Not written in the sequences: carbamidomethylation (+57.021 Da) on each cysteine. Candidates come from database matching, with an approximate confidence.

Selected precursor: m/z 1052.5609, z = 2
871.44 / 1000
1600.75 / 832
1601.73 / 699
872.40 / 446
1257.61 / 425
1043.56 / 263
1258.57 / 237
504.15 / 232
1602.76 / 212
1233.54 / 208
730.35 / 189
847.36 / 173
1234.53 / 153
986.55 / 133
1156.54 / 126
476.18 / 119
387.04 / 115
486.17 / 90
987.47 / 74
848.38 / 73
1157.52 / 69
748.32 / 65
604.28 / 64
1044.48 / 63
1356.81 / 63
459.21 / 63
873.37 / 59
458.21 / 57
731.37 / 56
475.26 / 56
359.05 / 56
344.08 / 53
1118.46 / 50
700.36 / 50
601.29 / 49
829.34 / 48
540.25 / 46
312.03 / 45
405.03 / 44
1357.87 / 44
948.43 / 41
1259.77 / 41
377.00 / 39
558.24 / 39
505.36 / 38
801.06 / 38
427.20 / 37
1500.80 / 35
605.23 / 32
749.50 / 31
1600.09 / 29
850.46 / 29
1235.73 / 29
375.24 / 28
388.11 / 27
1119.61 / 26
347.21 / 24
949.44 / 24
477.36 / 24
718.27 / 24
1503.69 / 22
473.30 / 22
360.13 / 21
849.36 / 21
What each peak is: y3 at 347.21, y4 at 475.26, y5 at 604.28, y8 at 871.44, y9 at 986.55, y11 at 1156.54, y12 at 1257.61, y13 at 1356.81, y14 at 1503.69, y15 at 1600.75, y15++ at 801.06, y16++ at 850.46, b4 at 405.03, b5 at 504.15, b6 at 601.29, b7 at 748.32, b8 at 847.36, b9 at 948.43, b11 at 1118.46, b12 at 1233.54, b15 at 1500.80, y4-NH3 at 458.21, y6-NH3 at 700.36, b4-H2O at 387.04, b5-H2O at 486.17, b7-H2O at 730.35, b8-H2O at 829.34, a5 at 476.18, y5 M+1 at 605.23, b7-H2O M+1 at 731.37, b7 M+1 at 749.50, b8 M+1 at 848.38, y8 M+1 at 872.40, b9 M+1 at 949.44, y9 M+1 at 987.47, b11 M+1 at 1119.61, y11 M+1 at 1157.52, b12 M+1 at 1234.53, y12 M+1 at 1258.57, y13 M+1 at 1357.87, y15 M+1 at 1601.73
Matches:
1) EGAFVPFVTLGDPGIEQSLK: very strong, 99%
PTMs: none
Calculated monoisotopic mass: 2103.0888 Da
Explained intensity: 83%
Bonds covered: 11 of 19
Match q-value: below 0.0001
Protein match: Tryptophan synthase alpha chain (trpA, Q8X7B5)
Protein positions: 16-35
Protein's organism: Escherichia coli
Precursor neutral mass: 2103.107 Da

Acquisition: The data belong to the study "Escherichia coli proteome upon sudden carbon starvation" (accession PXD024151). The sample originates from Escherichia coli. The study compares the proteome of Escherichia coli in exponential growth in LB with cells that were suddenly shifted to carbon-free M9 salts for 4 hours. Each condition has two biological replicates, analysed label-free. Protease: trypsin. These are CID spectra acquired on LTQ Orbitrap Elite. The fragment scans are low resolution (about ±0.5 m/z).